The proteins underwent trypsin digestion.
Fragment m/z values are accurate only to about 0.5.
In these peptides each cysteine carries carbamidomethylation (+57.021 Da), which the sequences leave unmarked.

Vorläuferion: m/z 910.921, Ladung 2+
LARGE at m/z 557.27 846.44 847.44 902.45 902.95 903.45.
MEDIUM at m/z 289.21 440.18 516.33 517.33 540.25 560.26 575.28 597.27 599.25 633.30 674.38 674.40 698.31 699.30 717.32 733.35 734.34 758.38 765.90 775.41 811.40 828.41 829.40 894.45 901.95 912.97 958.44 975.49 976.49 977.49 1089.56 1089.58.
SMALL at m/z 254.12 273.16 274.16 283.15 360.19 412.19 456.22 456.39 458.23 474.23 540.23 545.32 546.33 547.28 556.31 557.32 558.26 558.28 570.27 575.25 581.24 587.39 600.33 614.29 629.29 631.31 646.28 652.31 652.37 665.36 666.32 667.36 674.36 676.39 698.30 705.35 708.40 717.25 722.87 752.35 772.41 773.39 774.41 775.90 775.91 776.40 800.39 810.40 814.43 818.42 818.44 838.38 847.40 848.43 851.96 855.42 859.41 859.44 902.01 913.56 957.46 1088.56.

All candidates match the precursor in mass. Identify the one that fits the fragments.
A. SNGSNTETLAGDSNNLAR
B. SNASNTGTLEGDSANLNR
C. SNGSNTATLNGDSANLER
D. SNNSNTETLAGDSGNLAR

Answer: B, SNASNTGTLEGDSANLNR. Per candidate, the matched b and y ions number 6 for A, 14 for B, 6 for C and 5 for D.

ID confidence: near certain
Peaks accounted for: 273.16 is b3, 289.21 is y2, 360.19 is b4, 456.22 is b5-H2O, 474.23 is b5, 516.33 is y4, 517.33 is y4 iso1, 557.27 is b6-H2O, 570.27 is y5-NH3, 575.28 is b6, 587.39 is y5, 614.29 is b7-H2O, 674.40 is y6, 705.35 is a8, 733.35 is b8, 734.34 is b8 iso1, 772.41 is y7-NH3, 810.40 is y16++, 818.44 is a9, 828.41 is b9-H2O or y8-H2O, 829.40 is b9-NH3 or y8-NH3, 846.44 is y8 or b9, 901.95 is precursor-H2O++, 958.44 is b10-NH3 or y9-NH3, 975.49 is y9, 976.49 is y9 iso1, 1088.56 is y10